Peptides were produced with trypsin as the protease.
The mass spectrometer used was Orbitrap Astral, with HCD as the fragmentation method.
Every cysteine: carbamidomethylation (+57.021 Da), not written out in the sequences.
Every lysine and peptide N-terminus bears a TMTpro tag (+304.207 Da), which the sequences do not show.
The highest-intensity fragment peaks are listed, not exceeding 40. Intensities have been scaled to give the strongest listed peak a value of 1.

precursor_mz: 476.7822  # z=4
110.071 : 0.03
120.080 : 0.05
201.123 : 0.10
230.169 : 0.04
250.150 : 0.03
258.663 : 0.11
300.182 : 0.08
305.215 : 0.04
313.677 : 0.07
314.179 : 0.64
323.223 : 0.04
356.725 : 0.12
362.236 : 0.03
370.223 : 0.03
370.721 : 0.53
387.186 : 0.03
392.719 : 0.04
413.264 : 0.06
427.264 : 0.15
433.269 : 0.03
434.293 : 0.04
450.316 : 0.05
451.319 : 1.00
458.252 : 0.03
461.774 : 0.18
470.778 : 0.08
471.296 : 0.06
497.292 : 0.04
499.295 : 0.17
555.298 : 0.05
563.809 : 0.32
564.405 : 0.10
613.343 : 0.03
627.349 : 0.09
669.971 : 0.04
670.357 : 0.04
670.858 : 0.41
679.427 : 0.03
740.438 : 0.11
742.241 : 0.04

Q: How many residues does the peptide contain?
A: Residues: 12.

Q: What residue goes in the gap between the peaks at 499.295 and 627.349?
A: The difference is 128.054, which corresponds to glutamine (Q), residue mass 128.059.

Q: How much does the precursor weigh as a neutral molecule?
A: Mass (neutral) 1903.100 Da, computed as (m/z − 1.00728) × 4.

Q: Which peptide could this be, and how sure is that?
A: GHQLLSADVDIK
Match confidence: confident, 99%

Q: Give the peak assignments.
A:
- y(1), 451.319
- y(2), 564.405
- y(3), 679.427
- b(1), 362.236
- b(2), 499.295
- b(2)^2+, 250.150
- b(3), 627.349
- b(3)^2+, 314.179
- b(4), 740.438
- b(4)^2+, 370.721
- b(5)^2+, 427.264
- b(6)^2+, 470.778
- b(8)^2+, 563.809
- b(9)^2+, 613.343
- b(10)^2+, 670.858
- y(1)-17, 434.293
- b(6)-18^2+, 461.774
- b(7)-18^2+, 497.292
- b(8)-17^2+, 555.298
- a(2), 471.296
- int LS, 201.123
- int LSAD, 387.186
- imm(H), 110.071
- tag ion, 305.215

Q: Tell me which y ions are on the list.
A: y1, y2 and y3.

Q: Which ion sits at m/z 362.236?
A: The signal at m/z 362.236 corresponds to b(1), namely the first residue (G), charge 1+.